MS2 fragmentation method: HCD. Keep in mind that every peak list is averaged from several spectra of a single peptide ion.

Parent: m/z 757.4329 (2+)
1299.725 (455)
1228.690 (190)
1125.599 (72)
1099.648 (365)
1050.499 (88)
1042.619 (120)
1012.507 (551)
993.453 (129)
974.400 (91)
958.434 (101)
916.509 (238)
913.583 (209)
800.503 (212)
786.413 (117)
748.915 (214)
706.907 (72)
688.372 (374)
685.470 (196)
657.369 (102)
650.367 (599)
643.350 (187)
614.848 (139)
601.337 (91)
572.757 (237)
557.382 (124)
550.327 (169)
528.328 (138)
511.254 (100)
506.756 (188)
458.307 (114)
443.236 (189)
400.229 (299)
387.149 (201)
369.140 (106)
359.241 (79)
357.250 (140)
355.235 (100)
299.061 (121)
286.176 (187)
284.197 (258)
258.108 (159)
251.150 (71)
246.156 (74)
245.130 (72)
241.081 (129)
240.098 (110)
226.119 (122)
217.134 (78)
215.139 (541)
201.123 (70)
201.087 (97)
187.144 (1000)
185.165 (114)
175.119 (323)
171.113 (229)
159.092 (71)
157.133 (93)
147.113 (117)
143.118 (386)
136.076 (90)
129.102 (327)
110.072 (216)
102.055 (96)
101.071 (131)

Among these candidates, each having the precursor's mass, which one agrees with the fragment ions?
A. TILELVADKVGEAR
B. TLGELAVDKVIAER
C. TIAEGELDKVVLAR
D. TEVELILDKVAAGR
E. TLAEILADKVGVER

Select C (TIAEGELDKVVLAR). Tally of matched b and y ions: 6 for A, 5 for B, 18 for C, 3 for D and 10 for E.

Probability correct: 99%
Ions assigned: 175.119 -> y_1; 246.156 -> y_2; 359.241 -> y_3; 458.307 -> y_4; 557.382 -> y_5; 685.470 -> y_6; 800.503 -> y_7; 913.583 -> y_8; 1042.619 -> y_9; 1099.648 -> y_10; 550.327 -> y_10(2+); 1228.690 -> y_11; 614.848 -> y_11(2+); 1299.725 -> y_12; 650.367 -> y_12(2+); 706.907 -> y_13(2+); 215.139 -> b_2; 286.176 -> b_3; 187.144 -> a_2; 748.915 -> parent-NH3(2+); 201.087 -> internal AE; 240.098 -> internal AEG-H2O; 258.108 -> internal AEG; 284.197 -> internal VLA; 387.149 -> internal AEGE; 102.055 -> imm. E